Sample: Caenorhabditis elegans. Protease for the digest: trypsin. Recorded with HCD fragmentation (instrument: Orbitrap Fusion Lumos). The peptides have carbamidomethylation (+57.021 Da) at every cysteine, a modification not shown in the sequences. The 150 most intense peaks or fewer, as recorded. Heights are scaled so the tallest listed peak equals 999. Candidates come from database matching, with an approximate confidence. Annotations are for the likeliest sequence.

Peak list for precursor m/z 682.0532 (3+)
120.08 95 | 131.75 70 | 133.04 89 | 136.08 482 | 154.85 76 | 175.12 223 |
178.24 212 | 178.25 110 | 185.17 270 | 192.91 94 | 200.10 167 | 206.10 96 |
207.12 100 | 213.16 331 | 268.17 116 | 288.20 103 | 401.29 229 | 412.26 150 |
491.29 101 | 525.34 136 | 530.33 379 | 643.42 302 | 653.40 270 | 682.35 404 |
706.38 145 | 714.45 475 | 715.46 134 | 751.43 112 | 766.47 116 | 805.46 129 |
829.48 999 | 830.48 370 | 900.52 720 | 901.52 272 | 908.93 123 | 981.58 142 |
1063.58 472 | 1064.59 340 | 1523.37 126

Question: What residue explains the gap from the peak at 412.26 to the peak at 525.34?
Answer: The peaks are 113.08 apart, matching leucine or isoleucine (L/I) with residue mass 113.08.

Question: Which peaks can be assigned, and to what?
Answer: 175.12 y1, 288.20 y2, 401.29 y3, 530.33 y4, 643.42 y5, 714.45 y6, 829.48 y7, 900.52 y8, 1063.58 y9, 213.16 b2, 412.26 b4, 525.34 b5, 653.40 b6, 981.58 b9, 185.17 a2, 200.10 internal-AQ, 136.08 immonium Y, 715.46 y6 M+1, 830.48 y7 M+1, 901.52 y8 M+1, 1064.59 y9 M+1

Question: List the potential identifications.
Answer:
- LVAQIQLSQYADALELIR, 99%

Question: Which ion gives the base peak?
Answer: The ion y7 gives the peak at m/z 829.48; it corresponds to the last 7 residues (DALELIR), charge 1+.

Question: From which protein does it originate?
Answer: Signal recognition particle subunit SRP72 (srpa-72, P91240), residues 50 to 67.

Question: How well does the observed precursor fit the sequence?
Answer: +0.7 ppm, based on a calculated m/z of 682.0528.